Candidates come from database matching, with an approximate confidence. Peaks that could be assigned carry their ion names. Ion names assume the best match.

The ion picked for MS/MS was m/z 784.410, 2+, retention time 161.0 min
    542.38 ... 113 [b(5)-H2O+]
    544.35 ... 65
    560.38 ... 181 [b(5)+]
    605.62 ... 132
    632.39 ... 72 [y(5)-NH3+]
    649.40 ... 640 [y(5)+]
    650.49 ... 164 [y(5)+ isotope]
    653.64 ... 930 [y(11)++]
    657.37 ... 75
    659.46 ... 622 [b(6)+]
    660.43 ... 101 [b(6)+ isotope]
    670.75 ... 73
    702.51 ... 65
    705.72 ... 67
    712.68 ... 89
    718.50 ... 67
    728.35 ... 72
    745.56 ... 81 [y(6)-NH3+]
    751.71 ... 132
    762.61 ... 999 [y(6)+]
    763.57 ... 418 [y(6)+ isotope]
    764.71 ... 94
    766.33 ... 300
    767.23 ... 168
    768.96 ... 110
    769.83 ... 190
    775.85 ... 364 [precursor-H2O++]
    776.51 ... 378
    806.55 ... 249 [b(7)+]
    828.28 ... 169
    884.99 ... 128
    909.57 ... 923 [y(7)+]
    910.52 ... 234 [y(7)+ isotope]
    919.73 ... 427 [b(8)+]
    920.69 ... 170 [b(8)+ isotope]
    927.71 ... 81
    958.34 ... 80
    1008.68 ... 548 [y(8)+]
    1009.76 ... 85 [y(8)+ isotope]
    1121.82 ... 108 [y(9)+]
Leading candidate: FDPSLVFIPTEFR
Estimated confidence: confident
Mods: none; Molecular formula: C76H110N16O20; Explained intensity: 75%; Backbone bonds with an ion: 6 of 12; Precursor neutral mass: 1566.805 Da

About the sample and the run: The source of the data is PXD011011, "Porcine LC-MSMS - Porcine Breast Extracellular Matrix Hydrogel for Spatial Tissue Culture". Organism of origin: Sus scrofa domesticus. Experimental condition: material: decellularized breast fatty tissue extracellular matrix. Digestion protease: trypsin. MS/MS acquired on LTQ Orbitrap Elite. Fragment m/z values are accurate only to about 0.5.